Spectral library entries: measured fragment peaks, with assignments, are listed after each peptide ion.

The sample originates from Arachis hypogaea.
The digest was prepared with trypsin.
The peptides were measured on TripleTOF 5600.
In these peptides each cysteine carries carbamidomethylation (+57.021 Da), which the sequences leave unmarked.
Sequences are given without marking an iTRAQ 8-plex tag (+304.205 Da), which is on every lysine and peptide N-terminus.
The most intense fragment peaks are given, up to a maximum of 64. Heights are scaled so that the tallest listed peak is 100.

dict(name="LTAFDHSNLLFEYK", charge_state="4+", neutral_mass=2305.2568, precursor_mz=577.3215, productMz=[110.072, 129.101, 136.076, 141.101, 143.102, 145.103, 147.109, 159.091, 163.112, 201.182, 201.192, 203.184, 205.193, 215.127, 219.196, 221.199, 225.101, 229.122, 253.092, 255.084, 257.096, 259.096, 288.202, 305.212, 312.146, 339.145, 376.260, 390.289, 418.303, 434.256, 451.307, 451.324, 519.339, 550.365, 564.404, 565.353, 566.320, 572.802, 587.319, 590.372, 590.395, 595.824, 603.380, 614.382, 614.400, 638.363, 708.374, 719.425, 725.402, 743.410, 751.424, 756.355, 852.436, 852.474, 852.498, 961.541, 989.541, 1048.574, 1058.559, 1076.564, 1153.621, 1172.605, 1190.599, 1303.692], intensity=[60, 11, 100, 14, 24, 16, 11, 11, 12, 58, 12, 14, 16, 17, 43, 13, 12, 9, 13, 17, 20, 9, 12, 21, 10, 9, 10, 10, 35, 10, 61, 72, 11, 10, 10, 15, 12, 9, 9, 11, 14, 23, 11, 22, 17, 18, 10, 14, 12, 9, 9, 9, 11, 35, 37, 14, 29, 10, 29, 28, 9, 48, 35, 43], assignment=["imm H", "", "imm Y", "", "", "", "", "", "", "", "", "", "", "", "", "", "", "", "int(DH)", "", "", "", "", "tag ion", "", "", "", "", "b1", "", "", "y1", "b2", "", "", "", "", "", "", "b3", "", "", "", "y2", "", "", "", "b4-H2O", "y3-H2O", "y3", "", "", "", "b5", "", "a6", "b6", "a7", "b7-H2O", "b7", "", "b8-H2O", "b8", "b9"])
Confidence: 99%

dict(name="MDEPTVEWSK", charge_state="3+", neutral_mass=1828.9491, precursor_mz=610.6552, productMz=[102.055, 130.065, 132.081, 136.077, 141.096, 142.066, 143.104, 145.101, 145.111, 147.109, 153.105, 157.060, 159.092, 163.112, 170.061, 171.113, 181.098, 183.110, 187.088, 199.110, 201.123, 201.182, 203.186, 205.192, 209.088, 215.124, 219.193, 221.194, 229.119, 233.131, 270.123, 298.117, 305.214, 320.167, 354.208, 408.257, 436.251, 451.315, 452.307, 538.349, 551.280, 652.318, 652.343, 680.322, 724.427, 777.378, 834.405, 835.442, 850.422, 853.439, 853.471, 853.499, 860.393, 860.421, 861.376, 861.439, 878.410, 878.436, 949.482, 977.474, 977.507, 1106.529, 1106.575, 1107.511], intensity=[5, 21, 13, 4, 10, 4, 13, 9, 5, 11, 5, 4, 86, 5, 6, 5, 13, 3, 6, 4, 5, 42, 12, 4, 3, 5, 30, 8, 5, 4, 6, 4, 15, 6, 3, 6, 29, 44, 5, 65, 97, 15, 4, 100, 24, 3, 4, 3, 6, 3, 11, 3, 11, 40, 3, 7, 14, 13, 4, 5, 7, 16, 6, 4], assignment=["imm E", "", "", "", "", "", "", "", "", "", "", "", "imm W", "", "", "", "", "", "", "", "int(TV)", "", "", "", "", "", "", "", "int(VE)", "", "", "", "tag ion", "", "y3-NH3++", "a1", "b1", "y1", "", "y2", "b2", "a3", "", "b3", "y3", "b4", "", "", "a5", "", "y4", "", "", "b5-H2O", "", "", "b5", "", "", "", "", "b7", "", ""])
Confidence: 99%

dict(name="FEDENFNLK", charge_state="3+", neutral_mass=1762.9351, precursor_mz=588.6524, productMz=[102.056, 103.056, 110.072, 129.100, 130.087, 136.077, 139.088, 141.093, 141.103, 143.102, 145.100, 145.109, 147.109, 149.117, 159.103, 163.112, 181.059, 188.113, 201.183, 203.186, 205.191, 215.122, 217.102, 219.195, 221.194, 223.199, 226.082, 227.067, 234.121, 245.083, 249.122, 262.121, 305.209, 305.213, 330.180, 424.283, 424.297, 451.320, 452.279, 453.294, 553.323, 564.403, 574.387, 581.325, 661.420, 661.448, 678.342, 678.426, 678.458, 696.332, 696.356, 696.387, 697.376, 797.393, 825.375, 825.409, 894.416, 911.425, 911.469, 922.422, 939.438, 939.484, 940.471, 1086.509], intensity=[8, 8, 6, 5, 5, 5, 9, 10, 9, 22, 8, 13, 18, 7, 5, 7, 5, 5, 65, 20, 16, 9, 6, 35, 13, 7, 5, 10, 5, 15, 6, 11, 9, 26, 5, 9, 7, 100, 55, 6, 6, 33, 6, 22, 11, 8, 5, 9, 12, 17, 62, 8, 6, 9, 12, 25, 5, 7, 5, 6, 71, 8, 10, 5], assignment=["imm E", "", "", "", "", "", "", "", "", "", "", "", "", "", "", "", "", "", "", "", "", "", "", "", "", "", "", "", "", "", "", "int(NF)", "", "tag ion", "", "a1", "", "y1", "b1", "", "a2", "y2", "", "b2", "y3-NH3", "", "b3-H2O", "", "y3", "", "b3", "", "", "", "", "b4", "", "", "", "b5-NH3", "b5", "", "", "b6"])
Confidence: 99%

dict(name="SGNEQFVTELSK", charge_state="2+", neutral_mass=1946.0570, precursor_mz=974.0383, productMz=[143.098, 143.106, 145.111, 147.109, 201.184, 203.180, 219.193, 221.196, 305.209, 305.225, 374.230, 392.241, 451.312, 451.331, 538.347, 563.311, 651.431, 664.351, 692.340, 692.359, 780.480, 820.409, 881.508, 965.013, 965.043, 965.517, 967.477, 967.515, 980.576, 1066.542, 1066.585, 1127.658, 1167.590, 1255.717, 1296.624, 1296.701, 1297.650, 1404.660, 1409.746, 1496.772, 1947.070], intensity=[1, 1, 1, 1, 4, 2, 4, 1, 1, 1, 1, 2, 2, 3, 3, 2, 2, 1, 1, 2, 2, 3, 2, 1, 3, 2, 3, 2, 1, 3, 2, 2, 1, 1, 1, 1, 2, 2, 2, 1, 100], assignment=["", "", "", "", "", "", "", "", "tag ion", "", "", "b1", "y1", "", "y2", "b3", "y3", "a4", "", "b4", "y4", "b5", "y5", "", "precursor-H2O++", "precursor-NH3++", "b6", "", "y6", "b7", "", "y7", "b8", "y8", "b9", "", "", "", "b10", "b11", "precursor"])
Confidence: 99%